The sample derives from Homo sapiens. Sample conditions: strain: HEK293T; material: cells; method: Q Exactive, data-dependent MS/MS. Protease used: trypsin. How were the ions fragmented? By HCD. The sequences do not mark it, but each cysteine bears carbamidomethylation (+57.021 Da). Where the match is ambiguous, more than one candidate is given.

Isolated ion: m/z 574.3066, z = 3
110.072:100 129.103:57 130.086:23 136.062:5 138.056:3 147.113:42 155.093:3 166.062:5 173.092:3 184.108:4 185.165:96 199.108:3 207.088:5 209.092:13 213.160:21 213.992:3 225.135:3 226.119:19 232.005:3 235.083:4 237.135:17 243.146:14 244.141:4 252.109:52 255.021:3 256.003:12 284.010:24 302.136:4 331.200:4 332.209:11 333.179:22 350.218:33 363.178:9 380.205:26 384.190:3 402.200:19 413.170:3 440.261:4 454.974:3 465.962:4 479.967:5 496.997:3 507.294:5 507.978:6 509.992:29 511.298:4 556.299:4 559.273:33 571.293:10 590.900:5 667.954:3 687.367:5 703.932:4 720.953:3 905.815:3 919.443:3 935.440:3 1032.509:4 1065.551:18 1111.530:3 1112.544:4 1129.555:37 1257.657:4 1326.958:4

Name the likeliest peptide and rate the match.
LVHNKPPTM[Oxidation]KPEGEK
Reliability: 0.99

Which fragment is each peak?
110.07 imm(H), 185.17 a2, 129.10 y1-H2O, 252.11 int HN, 147.11 y1, 1129.56 y10, 559.27 y5, 350.22 b3, 380.21 int HNK, 130.09 y1-NH3, 333.18 y3, 213.16 b2, 237.14 int VH, 243.15 int NK, 332.21 b3-H2O, 571.29 int PPTM[Oxidation]K, 687.37 y6, 1112.54 y10-NH3, 1257.66 y11, 1032.51 y9, 199.11 int PT, 935.44 y8, 1111.53 y10-H2O, 413.17 int PEGE

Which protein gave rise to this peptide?
Cysteine-rich protein 2-binding protein (KAT14, Q9H8E8), residues 204 to 218.

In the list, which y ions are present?
y1, y3, y5, y6, y8, y9, y10 and y11.

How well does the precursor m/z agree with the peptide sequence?
Expected m/z 574.3065; deviation +0.1 ppm.

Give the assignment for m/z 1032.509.
At m/z 1032.509: y9, corresponding to the last 9 residues (PTMKPEGEK), charge 1+.